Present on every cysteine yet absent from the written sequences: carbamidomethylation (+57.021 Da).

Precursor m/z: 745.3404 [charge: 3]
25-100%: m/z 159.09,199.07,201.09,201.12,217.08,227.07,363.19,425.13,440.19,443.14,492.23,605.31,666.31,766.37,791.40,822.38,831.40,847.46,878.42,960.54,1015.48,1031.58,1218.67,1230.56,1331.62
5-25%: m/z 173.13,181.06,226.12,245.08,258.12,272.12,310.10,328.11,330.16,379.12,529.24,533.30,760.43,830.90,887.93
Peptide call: EDTDLESLTSQHSWLESEK, almost certain
PTMs: none; Formula: C94H144N24O39; Mass error: -1.3 ppm; Intensity explained: 53%; Organism: Mytilus edulis; Residues the ladder does not order: E1-D2, T3-L5, S7-L8, T9-Q11, S17-K19
Ion assignments: immonium W = 159.09; internal-SL-CO = 173.13; internal-SL = 201.12; a2 = 217.08; b2-H2O = 227.07; b2 = 245.08; b3-H2O = 328.11; internal-TDL = 330.16; y3 = 363.19; internal-SQHS = 440.19; b4-H2O = 443.14; y4 = 492.23; y5 = 605.31; y11 2+ = 666.31; y13 2+ = 766.37; y6 = 791.40; y14-NH3 2+ = 822.38; y14 2+ = 830.90; y14 2+ iso1 = 831.40; y7 = 878.42; y8 = 1015.48; y11 = 1331.62
Likely interfering peptide: EAAWAISNLTISGR/2 at m/z 744.89, with b2 = 201.09; b3 = 272.12; b5 = 529.24; y5 = 533.30; y7 = 760.43; y8 = 847.46; y9 = 960.54; y10 = 1031.58

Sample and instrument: The sample was obtained from Mytilus edulis. Recorded for this sample: material: digestive gland mitochondria; extract: phosphoprotein enrichment; treatment: normoxic control. Enzyme used for proteolysis: trypsin. The peptides were measured on Q Exactive.